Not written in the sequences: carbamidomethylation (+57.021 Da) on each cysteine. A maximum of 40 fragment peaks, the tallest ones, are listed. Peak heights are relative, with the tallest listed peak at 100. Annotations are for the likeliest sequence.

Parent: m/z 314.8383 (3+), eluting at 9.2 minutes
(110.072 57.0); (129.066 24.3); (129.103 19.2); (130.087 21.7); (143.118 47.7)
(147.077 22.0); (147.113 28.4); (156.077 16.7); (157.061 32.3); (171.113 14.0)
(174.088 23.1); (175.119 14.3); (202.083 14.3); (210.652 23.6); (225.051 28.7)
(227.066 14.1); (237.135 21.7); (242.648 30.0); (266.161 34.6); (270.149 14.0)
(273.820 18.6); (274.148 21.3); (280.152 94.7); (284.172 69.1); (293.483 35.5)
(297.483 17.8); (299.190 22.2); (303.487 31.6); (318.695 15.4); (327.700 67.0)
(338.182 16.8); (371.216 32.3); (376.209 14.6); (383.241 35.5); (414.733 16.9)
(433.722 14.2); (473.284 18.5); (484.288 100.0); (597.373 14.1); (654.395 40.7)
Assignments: 147.113 y1; 284.172 y2; 383.241 y3; 484.288 y4; 242.648 y4 2+; 597.373 y5; 299.190 y5 2+; 654.395 y6; 327.700 y6 2+; 371.216 y7 2+; 414.733 y8 2+; 202.083 b2; 129.103 y1-H2O; 130.087 y1-NH3; 266.161 y2-H2O; 318.695 y6-H2O 2+; 174.088 a2; 143.118 int GL-CO; 171.113 int GL; 237.135 int VH; 338.182 int TVH; 110.072 H immonium
Proposed sequence: NSSGLTVHK
ID confidence: 99%
Mods: none; Cleavages seen: 8 of 8; Protein's organism: Homo sapiens; Measured neutral mass: 941.493 Da

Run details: The specimen is from Homo sapiens. Sample details: strain: U2OS; material: cells; method: Q Exactive HF; fraction: F2. Proteolysis was carried out with trypsin. Method used for fragmentation: HCD.